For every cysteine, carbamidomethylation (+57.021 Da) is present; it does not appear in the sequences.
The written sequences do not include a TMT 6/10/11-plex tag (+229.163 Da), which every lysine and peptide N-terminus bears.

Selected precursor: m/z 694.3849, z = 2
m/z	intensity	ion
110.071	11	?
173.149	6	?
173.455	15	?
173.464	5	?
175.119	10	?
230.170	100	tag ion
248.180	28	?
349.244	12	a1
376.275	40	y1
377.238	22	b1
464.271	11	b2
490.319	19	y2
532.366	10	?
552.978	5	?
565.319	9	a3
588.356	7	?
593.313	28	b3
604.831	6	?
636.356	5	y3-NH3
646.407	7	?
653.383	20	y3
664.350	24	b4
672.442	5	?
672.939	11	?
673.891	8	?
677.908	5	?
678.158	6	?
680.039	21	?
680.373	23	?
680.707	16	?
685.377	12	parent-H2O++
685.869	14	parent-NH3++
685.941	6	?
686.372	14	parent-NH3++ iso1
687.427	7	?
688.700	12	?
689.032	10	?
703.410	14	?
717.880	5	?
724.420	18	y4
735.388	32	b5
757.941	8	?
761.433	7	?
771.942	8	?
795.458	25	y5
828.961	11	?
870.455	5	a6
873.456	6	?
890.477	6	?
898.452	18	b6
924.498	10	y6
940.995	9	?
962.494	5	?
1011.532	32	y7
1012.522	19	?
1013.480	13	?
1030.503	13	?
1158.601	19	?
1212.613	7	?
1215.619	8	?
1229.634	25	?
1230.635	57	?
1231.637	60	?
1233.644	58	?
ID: FSEAAYNK [confident]
Calculated monoisotopic mass: 1386.7549 Da
Error: +0.2 ppm
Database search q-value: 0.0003
Protein match: Armadillo repeat-containing protein 3 (ARMC3, Q5W041)
Location: 539-546
Organism: Homo sapiens
Order taken from the database: none

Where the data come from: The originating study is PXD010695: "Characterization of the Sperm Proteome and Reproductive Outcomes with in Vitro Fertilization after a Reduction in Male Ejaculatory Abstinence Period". The biological source of the sample is Homo sapiens. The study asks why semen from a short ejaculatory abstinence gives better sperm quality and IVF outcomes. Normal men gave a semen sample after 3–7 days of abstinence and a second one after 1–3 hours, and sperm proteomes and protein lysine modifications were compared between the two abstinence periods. Sample details: material: sperm from semen; clinical group: normal. The sample was digested using trypsin. Tandem mass spectra were obtained on Orbitrap Fusion by means of HCD fragmentation.